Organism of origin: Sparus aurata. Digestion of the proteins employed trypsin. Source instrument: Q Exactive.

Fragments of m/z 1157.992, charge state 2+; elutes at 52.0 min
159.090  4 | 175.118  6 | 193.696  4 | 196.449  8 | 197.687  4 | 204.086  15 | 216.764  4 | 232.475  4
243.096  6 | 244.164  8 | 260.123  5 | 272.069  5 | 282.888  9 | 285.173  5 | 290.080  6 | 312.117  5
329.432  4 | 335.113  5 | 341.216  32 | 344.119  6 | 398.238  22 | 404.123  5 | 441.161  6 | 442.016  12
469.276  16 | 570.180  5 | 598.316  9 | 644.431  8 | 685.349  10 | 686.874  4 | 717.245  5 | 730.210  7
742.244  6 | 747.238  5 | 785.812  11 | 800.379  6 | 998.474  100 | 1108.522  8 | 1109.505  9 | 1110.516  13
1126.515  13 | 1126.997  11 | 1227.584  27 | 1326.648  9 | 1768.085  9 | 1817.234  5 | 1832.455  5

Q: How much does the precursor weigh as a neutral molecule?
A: Neutral mass: 2313.969 Da; formula: (m/z − 1.00728) × 2.

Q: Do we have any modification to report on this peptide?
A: Yes (acetylation on the N-terminus and carbamidomethylation on C3).

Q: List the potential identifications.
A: [Acetyl]-AEC[Carbamidomethyl]ENNNDVTQPTDSEAGPPK, very strong, 99%

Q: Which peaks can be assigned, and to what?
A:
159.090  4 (unknown) | 175.118  6 (unknown) | 193.696  4 (unknown) | 196.449  8 (unknown) | 197.687  4 (unknown) | 204.086  15 (unknown) | 216.764  4 (unknown) | 232.475  4 (unknown)
243.096  6 (b2) | 244.164  8 (y2) | 260.123  5 (unknown) | 272.069  5 (int EC[Carbamidomethyl]-18) | 282.888  9 (unknown) | 285.173  5 (unknown) | 290.080  6 (int EC[Carbamidomethyl]) | 312.117  5 (unknown)
329.432  4 (unknown) | 335.113  5 (unknown) | 341.216  32 (y3) | 344.119  6 (int NND) | 398.238  22 (y4) | 404.123  5 (int C[Carbamidomethyl]EN) | 441.161  6 (unknown) | 442.016  12 (unknown)
469.276  16 (y5) | 570.180  5 (unknown) | 598.316  9 (y6) | 644.431  8 (unknown) | 685.349  10 (y7) | 686.874  4 (unknown) | 717.245  5 (unknown) | 730.210  7 (unknown)
742.244  6 (b6-18) | 747.238  5 (unknown) | 785.812  11 (unknown) | 800.379  6 (y8) | 998.474  100 (y10) | 1108.522  8 (y11-18) | 1109.505  9 (y11-17) | 1110.516  13 (unknown)
1126.515  13 (unknown) | 1126.997  11 (unknown) | 1227.584  27 (y12) | 1326.648  9 (y13) | 1768.085  9 (unknown) | 1817.234  5 (unknown) | 1832.455  5 (unknown)

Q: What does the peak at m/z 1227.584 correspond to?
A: The signal at m/z 1227.584 corresponds to y12, namely the last 12 residues (TQPTDSEAGPPK), charge 1+.

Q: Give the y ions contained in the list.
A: y2, y3, y4, y5, y6, y7, y8, y10, y12 and y13.

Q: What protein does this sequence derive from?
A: Immunoglobulin (CD79A) binding protein 1 (IGBP1C, A0A671VTM0), residues 2 to 22.

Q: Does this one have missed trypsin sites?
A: Missed sites: 0.